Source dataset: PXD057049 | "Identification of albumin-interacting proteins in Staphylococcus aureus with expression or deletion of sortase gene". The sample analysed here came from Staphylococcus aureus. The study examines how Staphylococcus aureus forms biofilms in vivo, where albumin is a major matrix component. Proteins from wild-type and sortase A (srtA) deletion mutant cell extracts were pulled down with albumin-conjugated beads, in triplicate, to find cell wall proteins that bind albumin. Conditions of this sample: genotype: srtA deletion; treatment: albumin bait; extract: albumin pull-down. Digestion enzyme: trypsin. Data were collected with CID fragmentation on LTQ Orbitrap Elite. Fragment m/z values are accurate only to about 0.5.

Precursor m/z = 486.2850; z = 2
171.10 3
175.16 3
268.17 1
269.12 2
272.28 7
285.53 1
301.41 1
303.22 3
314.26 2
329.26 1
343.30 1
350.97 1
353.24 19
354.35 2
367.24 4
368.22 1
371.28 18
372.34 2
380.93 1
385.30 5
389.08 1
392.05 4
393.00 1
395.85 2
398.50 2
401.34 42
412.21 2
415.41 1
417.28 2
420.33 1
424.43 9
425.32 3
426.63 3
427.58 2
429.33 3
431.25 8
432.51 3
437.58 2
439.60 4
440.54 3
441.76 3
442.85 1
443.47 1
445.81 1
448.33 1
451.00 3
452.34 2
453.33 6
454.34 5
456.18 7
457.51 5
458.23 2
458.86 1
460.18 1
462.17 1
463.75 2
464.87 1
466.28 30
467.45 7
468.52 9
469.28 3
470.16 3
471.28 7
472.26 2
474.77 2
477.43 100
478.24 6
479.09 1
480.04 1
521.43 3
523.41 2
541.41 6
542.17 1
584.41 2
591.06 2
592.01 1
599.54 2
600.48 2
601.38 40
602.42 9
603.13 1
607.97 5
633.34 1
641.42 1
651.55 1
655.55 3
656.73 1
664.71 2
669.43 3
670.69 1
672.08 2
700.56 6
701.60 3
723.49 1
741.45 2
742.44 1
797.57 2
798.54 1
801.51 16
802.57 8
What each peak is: y1+ +R (175.16), y2+ +Q (303.22), y3+ +Q (431.25), y5+ +IG (601.38), y7+ +TV (801.51), y7++ (401.34), b2+ +AV (171.10), b3+ +T (272.28), b4+ +V (371.28), b6+ +IG (541.41), b7+ +Q (669.43), b8+ +Q (797.57), y4-NH3+ (471.28), b4-H2O+ (353.24), b5-H2O+ (466.28), p-H2O++ (477.43), b4-H2O+ 13C (354.35), b4+ 13C (372.34), b5-H2O+ 13C (467.45), y4-NH3+ 13C (472.26), y5+ 13C (602.42), b8+ 13C (798.54), y7+ 13C (802.57)
Peptide call: AVTVIGQQR
Confidence: 0.99
Other possibilities: none found
Formula: C41H74N14O13
Calculated mass: 970.5560 Da
Error: -0.5 ppm
Neutral mass: 970.555 Da